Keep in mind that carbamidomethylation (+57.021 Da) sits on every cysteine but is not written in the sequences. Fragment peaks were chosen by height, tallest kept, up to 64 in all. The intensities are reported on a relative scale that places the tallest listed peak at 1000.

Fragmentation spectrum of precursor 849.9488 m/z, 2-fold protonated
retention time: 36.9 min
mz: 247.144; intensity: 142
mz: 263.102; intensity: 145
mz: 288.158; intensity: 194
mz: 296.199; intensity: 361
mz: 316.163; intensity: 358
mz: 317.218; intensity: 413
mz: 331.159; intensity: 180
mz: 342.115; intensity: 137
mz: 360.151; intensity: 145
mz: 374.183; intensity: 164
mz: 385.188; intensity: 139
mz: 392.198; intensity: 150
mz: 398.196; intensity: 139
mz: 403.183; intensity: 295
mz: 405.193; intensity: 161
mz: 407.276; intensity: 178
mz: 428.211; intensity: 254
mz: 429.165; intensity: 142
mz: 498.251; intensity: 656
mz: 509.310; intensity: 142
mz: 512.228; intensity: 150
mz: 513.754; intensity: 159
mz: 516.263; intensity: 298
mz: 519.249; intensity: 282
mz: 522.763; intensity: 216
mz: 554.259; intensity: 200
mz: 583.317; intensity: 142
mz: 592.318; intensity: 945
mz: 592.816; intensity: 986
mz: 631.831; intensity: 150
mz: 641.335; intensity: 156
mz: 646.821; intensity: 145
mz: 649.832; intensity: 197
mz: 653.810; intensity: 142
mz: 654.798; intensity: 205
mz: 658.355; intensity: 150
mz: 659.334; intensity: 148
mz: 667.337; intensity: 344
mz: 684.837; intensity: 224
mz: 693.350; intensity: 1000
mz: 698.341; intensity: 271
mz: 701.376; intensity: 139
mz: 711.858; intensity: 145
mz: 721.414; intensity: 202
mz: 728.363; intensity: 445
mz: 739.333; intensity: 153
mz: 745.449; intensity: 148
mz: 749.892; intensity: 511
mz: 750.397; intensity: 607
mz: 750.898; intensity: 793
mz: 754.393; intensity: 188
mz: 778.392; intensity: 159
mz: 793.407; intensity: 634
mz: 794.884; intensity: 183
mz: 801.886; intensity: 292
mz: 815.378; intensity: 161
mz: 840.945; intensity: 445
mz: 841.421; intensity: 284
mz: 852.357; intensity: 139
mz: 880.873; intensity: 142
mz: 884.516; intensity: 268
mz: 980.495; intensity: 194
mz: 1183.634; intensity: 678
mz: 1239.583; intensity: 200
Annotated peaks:
  693.350 y12++
  592.816 y10++ 13C
  592.318 y10++
  750.898 y13++ 13C2
  1183.634 y10
  498.251 b5-H2O
  793.407 y14++
  750.397 y13++ 13C
  749.892 y13++
  840.945 p-H2O++
  296.199 b3-H2O
  516.263 b5
  403.183 internal SISD
  884.516 y7
  428.211 internal PSDK
  684.837 y12-NH3++
  522.763 b10++
  649.832 y11++
  331.159 internal SDK
  815.378 b8
  513.754 b10-H2O++
  646.821 b12++
  583.317 y10-H2O++
Top hit: LSISDPSDKTFTFLK (confidence 99%)
Modified residues: none | Molecular formula: C78H123N17O25 | Theoretical neutral mass: 1697.8876 Da | Mass error: -2.7 ppm | Intensity explained: 56% | Backbone bonds with an ion: 8 of 14

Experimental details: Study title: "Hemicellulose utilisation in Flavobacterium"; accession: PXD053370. The sample material stems from Flavobacterium sp. F52. The sample: strain: DSM2064 (UW101); material: whole cells; medium: minimal A medium with xyloglucan. Protease used: trypsin. Instrument | Orbitrap Fusion.